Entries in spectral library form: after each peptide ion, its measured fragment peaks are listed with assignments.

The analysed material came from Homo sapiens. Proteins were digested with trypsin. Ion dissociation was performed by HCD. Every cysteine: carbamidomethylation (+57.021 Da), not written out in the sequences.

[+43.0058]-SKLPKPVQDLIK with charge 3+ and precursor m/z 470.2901
102.056/3
120.081/22
129.103/100 [y1-H2O]
130.087/17 [y1-NH3]
131.045/3 [b1]
136.076/4
143.118/20
147.076/2
147.113/20 [y1]
169.134/6
171.113/8
171.149/2
175.119/4
183.077/2
183.149/5
197.129/2
197.165/2
198.124/4
199.108/2
207.113/3
210.024/3
211.144/4
216.135/17
226.155/36
235.108/2
242.114/4 [b2-NH3]
259.141/4 [b2]
260.197/2 [y2]
270.183/2
272.172/4
278.051/3
281.147/3
294.182/9
311.208/8
325.188/3 [internal-PVQ]
329.218/6
337.189/2
339.239/4 [internal-KLP]
354.212/6 [b3-H2O]
357.175/2 [internal-QDL]
372.224/5 [b3]
373.282/4 [y3]
406.746/9 [y7^2]
440.215/8 [internal-PVQD]
455.955/10
479.220/2
488.312/2 [y4]
499.342/4
500.343/4
519.322/11 [y9^2]
553.299/5 [internal-PVQDL]
575.867/13 [y10^2]
614.372/6
665.363/4 [internal-PKPVQD]
666.374/4
667.862/3
699.367/3
715.430/4 [y6]
761.440/5
770.406/9
778.446/2
812.487/37 [y7]
891.533/2
940.578/2 [y8]
ID confidence: 0.99